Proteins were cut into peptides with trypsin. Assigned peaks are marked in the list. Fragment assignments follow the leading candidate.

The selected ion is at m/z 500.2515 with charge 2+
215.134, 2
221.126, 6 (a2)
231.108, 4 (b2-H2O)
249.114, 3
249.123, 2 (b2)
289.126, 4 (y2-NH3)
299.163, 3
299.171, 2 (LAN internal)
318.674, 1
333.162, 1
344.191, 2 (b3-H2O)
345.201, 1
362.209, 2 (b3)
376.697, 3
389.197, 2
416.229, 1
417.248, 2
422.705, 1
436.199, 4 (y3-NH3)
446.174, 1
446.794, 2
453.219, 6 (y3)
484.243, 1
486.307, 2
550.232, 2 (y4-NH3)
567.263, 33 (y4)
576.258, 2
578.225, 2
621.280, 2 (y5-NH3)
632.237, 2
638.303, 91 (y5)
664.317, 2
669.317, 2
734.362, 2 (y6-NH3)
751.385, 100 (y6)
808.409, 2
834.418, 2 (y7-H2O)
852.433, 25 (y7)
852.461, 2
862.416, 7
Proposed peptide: FTLANFMR
P(correct): 0.99
Monoisotopic mass: 998.5008 Da
Precursor error: -12.3 ppm
Share of listed intensity explained: 86%
Backbone bonds with an ion: 5 of 7
Order not shown by the fragments: F6-R8